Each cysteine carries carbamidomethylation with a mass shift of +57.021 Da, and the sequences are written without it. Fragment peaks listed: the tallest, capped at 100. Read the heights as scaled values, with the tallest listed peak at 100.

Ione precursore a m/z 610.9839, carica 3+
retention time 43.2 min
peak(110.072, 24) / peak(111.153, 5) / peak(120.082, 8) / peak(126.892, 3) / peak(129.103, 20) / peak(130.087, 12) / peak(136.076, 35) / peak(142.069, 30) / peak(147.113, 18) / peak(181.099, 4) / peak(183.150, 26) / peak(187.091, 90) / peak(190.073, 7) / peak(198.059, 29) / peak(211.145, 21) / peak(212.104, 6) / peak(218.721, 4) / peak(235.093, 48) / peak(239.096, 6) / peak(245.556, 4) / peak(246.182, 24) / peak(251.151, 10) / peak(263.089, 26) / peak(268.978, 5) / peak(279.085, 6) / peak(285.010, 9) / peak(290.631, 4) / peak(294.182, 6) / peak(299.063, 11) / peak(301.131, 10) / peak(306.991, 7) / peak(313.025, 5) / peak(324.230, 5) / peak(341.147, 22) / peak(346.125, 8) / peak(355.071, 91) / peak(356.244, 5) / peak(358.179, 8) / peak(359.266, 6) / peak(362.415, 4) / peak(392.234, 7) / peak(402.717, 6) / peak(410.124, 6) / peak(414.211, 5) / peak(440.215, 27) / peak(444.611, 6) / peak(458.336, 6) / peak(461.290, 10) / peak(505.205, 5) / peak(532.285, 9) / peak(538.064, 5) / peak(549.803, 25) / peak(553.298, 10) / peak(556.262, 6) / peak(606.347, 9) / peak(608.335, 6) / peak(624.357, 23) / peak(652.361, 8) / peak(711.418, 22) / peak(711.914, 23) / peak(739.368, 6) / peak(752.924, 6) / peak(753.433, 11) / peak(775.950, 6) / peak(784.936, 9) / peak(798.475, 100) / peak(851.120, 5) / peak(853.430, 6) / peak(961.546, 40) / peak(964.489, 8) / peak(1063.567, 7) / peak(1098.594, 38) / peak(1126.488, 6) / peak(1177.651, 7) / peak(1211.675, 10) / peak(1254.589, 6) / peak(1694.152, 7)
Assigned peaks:
- 147.113: y1
- 246.182: y2
- 359.266: y3
- 458.336: y4
- 798.475: y7
- 961.546: y8
- 1098.594: y9
- 549.803: y9²⁺
- 1211.675: y10
- 606.347: y10²⁺
- 711.418: y12²⁺
- 784.936: y13²⁺
- 263.089: b2
- 410.124: b3
- 129.103: y1-H2O
- 130.087: y1-NH3
- 346.125: b3-CH4SO
- 556.262: b5-CH4SO
- 235.093: a2
- 324.230: internal PII
- 341.147: internal PNE
- 358.179: internal M(+15.99)PI
- 440.215: internal PNEV
- 461.290: internal PIIH
- 553.298: internal PNEVI
- 624.357: internal PIIHY
- 110.072: immonium H
- 136.076: immonium Y
- 711.914: y12²⁺ M+1
What it could be:
1) MMM(+15.99)PIIHYPNEVIVK (95%)
Modifications: oxidation on M3
Precursor mass error: +3.1 ppm
Protein's organism: Homo sapiens
Precursor neutral mass: 1829.930 Da

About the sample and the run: Origin (species): Homo sapiens. The spectra were recorded with HCD fragmentation.